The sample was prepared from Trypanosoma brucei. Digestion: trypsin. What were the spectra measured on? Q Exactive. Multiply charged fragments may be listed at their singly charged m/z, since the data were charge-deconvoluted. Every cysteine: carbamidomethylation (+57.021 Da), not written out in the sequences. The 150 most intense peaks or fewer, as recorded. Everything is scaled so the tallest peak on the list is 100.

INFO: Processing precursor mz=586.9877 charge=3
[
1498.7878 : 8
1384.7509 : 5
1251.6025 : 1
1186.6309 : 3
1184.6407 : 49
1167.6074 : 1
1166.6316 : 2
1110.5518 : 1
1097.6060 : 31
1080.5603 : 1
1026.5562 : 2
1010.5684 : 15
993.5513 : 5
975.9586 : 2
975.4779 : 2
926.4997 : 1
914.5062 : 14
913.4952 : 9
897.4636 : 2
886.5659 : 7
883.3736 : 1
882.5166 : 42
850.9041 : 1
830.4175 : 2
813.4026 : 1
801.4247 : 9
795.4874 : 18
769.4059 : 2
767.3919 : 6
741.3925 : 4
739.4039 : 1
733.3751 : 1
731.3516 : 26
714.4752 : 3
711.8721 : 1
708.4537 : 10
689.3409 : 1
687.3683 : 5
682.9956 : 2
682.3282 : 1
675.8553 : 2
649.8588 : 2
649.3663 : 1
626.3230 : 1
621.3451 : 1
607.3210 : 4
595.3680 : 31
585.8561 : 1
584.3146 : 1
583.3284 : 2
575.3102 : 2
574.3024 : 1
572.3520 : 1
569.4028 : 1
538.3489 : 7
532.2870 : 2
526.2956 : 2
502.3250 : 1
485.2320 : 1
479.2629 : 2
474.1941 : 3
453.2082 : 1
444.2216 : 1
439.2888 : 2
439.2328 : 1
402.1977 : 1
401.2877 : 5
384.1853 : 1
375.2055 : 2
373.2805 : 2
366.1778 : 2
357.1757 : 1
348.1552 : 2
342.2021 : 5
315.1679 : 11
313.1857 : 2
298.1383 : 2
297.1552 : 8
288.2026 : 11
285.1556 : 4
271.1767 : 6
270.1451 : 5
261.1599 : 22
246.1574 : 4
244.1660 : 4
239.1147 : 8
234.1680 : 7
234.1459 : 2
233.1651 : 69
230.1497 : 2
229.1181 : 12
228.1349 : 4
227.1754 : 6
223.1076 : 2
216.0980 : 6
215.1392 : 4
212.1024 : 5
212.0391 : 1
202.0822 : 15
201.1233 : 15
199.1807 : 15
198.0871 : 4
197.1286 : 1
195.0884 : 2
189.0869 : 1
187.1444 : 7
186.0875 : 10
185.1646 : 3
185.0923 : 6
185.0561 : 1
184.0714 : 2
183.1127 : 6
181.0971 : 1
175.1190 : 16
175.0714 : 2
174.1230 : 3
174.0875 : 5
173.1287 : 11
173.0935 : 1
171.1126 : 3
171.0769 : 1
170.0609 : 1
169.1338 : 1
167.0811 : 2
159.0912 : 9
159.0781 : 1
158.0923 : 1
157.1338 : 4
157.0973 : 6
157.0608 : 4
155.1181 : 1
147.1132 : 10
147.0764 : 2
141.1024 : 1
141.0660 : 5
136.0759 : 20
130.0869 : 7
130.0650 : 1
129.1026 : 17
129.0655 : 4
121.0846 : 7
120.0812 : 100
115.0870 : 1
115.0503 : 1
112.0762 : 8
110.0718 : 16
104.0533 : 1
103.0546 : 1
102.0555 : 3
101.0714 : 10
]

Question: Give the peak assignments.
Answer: 175.1190 = y1; 288.2026 = y2; 401.2877 = y3; 538.3489 = y4; 595.3680 = y5; 708.4537 = y6; 795.4874 = y7; 882.5166 = y8; 1010.5684 = y9; 1097.6060 = y10; 1184.6407 = y11; 649.3663 = y12^2+; 1384.7509 = y13; 1498.7878 = y14; 261.1599 = b2; 375.2055 = b3; 575.3102 = b5; 158.0923 = y1-NH3; 271.1767 = y2-NH3; 993.5513 = y9-NH3; 1166.6316 = y11-H2O; 1167.6074 = y11-NH3; 584.3146 = y11-NH3^2+; 741.3925 = y14-NH3^2+; 444.2216 = b4-H2O; 233.1651 = a2; 147.0764 = int. SS-CO; 157.0608 = int. SS-H2O; 171.1126 = int. LG; 173.1287 = int. SL-CO; 174.0875 = int. NS-CO; 175.0714 = int. SS; 183.1127 = int. SL-H2O; 184.0714 = int. NS-H2O; 195.0884 = int. GH; 198.0871 = int. SQ-H2O; 199.1807 = int. LL-CO; 201.1233 = int. SL; 202.0822 = int. NS; 216.0980 = int. SQ; 227.1754 = int. LL; 228.1349 = int. LN; 297.1552 = int. LNS-H2O; 315.1679 = int. LNS; 402.1977 = int. NSLS; 101.0714 = Imm-Q; 110.0718 = Imm-H; 120.0812 = Imm-F; 121.0846 = Imm-F iso1; 234.1680 = a2 iso1

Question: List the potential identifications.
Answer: FLNSLSSQSSLGHLLR - high

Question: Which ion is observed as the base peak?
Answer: m/z: 120.0812 | Ion: Imm-F | Description: the immonium ion of phenylalanine

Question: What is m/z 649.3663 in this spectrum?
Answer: The ion at m/z 649.3663 is y12^2+, corresponding to the last 12 residues (LSSQSSLGHLLR), charge 2+.